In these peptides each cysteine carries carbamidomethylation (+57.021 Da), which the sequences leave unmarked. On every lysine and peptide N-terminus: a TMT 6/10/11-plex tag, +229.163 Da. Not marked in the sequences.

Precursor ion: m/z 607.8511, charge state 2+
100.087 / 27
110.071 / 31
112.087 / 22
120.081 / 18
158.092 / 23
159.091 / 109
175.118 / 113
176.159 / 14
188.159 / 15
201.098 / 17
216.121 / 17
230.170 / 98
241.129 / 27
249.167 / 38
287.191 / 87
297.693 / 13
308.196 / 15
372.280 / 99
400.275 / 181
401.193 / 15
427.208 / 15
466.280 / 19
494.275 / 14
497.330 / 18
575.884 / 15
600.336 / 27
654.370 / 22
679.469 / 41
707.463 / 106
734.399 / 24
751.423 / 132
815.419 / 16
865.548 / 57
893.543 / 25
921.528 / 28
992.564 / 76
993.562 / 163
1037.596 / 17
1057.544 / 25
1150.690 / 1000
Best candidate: GLPPLWM(+15.99)R
Confidence in the match: 99%
Competing matches: none
Calculated mass: 1213.6844 Da; Matched intensity: 42%; Bond coverage: 6 of 7; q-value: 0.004; Organism: Nematostella vectensis; Precursor neutral mass: 1213.688 Da; Order taken from the database: P4-L5
Explained peaks: 112.087 [immonium R-17], 158.092 [y1-17], 159.091 [immonium W], 175.118 [y1], 230.170 [tag ion], 287.191 [b1], 308.196 [internal LPP], 372.280 [a2], 400.275 [b2], 494.275 [internal PPLW], 497.330 [b3], 654.370 [y5-64], 679.469 [a5], 707.463 [b5], 751.423 [y6-64], 815.419 [y6], 865.548 [a6], 893.543 [b6]

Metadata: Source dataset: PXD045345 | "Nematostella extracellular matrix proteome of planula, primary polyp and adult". Sample from Nematostella vectensis. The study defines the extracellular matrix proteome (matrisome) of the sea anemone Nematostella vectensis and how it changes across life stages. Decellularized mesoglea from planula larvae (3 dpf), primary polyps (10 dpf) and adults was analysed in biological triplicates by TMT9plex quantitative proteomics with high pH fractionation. Recorded for this sample: material: decellularized mesoglea (extracellular matrix). The proteins had been digested by trypsin. MS/MS acquired on Q Exactive.